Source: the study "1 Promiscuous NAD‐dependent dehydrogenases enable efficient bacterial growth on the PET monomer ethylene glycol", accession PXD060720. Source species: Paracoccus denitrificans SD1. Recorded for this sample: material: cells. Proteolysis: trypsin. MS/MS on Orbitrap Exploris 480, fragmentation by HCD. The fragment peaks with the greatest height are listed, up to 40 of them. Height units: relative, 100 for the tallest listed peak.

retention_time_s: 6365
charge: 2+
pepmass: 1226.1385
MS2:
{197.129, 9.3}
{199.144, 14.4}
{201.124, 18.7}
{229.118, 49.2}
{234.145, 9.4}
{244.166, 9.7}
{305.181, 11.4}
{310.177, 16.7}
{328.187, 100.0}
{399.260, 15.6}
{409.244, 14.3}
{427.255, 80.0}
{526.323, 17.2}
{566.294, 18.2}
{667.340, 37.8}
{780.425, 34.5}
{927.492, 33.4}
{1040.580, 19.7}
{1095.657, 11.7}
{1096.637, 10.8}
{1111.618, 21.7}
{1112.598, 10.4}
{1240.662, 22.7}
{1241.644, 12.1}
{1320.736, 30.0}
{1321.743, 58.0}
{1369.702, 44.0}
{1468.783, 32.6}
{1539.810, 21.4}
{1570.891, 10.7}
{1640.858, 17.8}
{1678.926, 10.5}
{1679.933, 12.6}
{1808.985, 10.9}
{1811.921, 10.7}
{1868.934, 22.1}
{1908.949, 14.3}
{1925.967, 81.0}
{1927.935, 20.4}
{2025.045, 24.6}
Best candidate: EVVVVGGGNTAVEEALFLTNFASK
Confidence: 0.99
Chemical formula: C110H175N27O36
Precursor mass error: -2.8 ppm
Bond coverage: 19 of 23
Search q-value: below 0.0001
Protein: Thioredoxin reductase (Pden_2208, A1B456)
Position in protein: 159-182
Neutral mass: 2450.262 Da
Fragment annotation: {"199.14": "VV internal", "201.12": "a2", "229.12": "b2", "234.15": "y2", "305.18": "y3", "310.18": "b3-H2O", "328.19": "b3", "399.26": "a4", "409.24": "b4-H2O", "427.26": "b4", "526.32": "b5", "566.29": "y5", "667.34": "y6", "780.43": "y7", "927.49": "y8", "1040.58": "y9", "1111.62": "y10", "1240.66": "y11", "1369.70": "y12", "1468.78": "y13", "1539.81": "y14", "1640.86": "y15", "1811.92": "y17", "1868.93": "y18", "1908.95": "y19-NH3", "1925.97": "y19", "2025.05": "y20"}